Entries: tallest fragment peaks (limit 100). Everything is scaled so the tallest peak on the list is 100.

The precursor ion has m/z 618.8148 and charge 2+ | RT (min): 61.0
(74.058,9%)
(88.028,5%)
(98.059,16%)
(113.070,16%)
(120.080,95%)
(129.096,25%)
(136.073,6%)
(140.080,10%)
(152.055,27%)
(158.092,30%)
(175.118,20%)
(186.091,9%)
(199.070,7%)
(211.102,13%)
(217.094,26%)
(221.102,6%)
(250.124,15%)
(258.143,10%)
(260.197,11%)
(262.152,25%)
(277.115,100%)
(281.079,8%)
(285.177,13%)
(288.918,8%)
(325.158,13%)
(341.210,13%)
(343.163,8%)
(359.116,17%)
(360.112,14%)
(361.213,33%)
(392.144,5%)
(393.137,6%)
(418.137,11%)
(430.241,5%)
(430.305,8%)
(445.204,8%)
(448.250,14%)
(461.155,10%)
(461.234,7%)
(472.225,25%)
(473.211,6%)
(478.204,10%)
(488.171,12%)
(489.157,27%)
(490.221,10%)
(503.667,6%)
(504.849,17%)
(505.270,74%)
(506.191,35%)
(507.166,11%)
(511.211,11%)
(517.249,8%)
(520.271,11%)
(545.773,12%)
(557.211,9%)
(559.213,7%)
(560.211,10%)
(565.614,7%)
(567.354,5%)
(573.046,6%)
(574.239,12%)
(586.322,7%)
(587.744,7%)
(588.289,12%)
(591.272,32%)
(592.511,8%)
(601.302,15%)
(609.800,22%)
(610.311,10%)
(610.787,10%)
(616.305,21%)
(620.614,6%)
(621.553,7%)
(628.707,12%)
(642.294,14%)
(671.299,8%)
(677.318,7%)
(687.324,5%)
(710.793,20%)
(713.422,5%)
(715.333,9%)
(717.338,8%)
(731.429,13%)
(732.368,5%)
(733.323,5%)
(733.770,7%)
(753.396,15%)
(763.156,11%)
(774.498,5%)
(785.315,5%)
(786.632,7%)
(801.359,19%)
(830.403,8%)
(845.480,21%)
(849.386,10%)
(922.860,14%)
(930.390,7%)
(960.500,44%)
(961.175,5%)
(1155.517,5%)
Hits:
1. FEDNILGSVSR - almost certain
Theoretical neutral mass: 1235.6146 Da
Intensity explained: 43%
Backbone bonds with an ion: 8 of 10
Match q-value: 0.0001
Neutral mass: 1235.615 Da
Order taken from the database: F1-E2
What each peak is: {"277.115": "b2", "120.080": "immonium F", "505.270": "y5", "960.500": "y9", "506.191": "b4", "361.213": "y3", "158.092": "y1-NH3", "489.157": "b4-NH3", "262.152": "y2", "609.800": "precursor-H2O²⁺", "845.480": "y8", "175.118": "y1", "359.116": "int. EDN", "448.250": "y4", "731.429": "y7", "488.171": "b4-H2O", "610.311": "precursor-NH3²⁺", "258.143": "int. LGS", "715.333": "b6-NH3", "430.241": "y4-H2O", "392.144": "b3", "713.422": "y7-H2O", "732.368": "b6"}

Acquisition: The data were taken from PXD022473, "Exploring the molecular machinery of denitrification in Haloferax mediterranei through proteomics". The material is from Haloferax mediterranei ATCC 33500. The sample: strain: R-4 (ATCC 33500); material: membrane fraction (detergent micelles); genotype: wild type; treatment: anaerobic with 50 mM nitrate (denitrifying); time: 6 days anaerobic incubation; medium: 20% salt water with 0.5% yeast extract; extract: Triton X-100 solubilised membrane proteins; method: reversed-phase peptide LC, positive ESI QTOF, Auto MS/MS. The proteins underwent trypsin digestion. The fragmentation method was CID.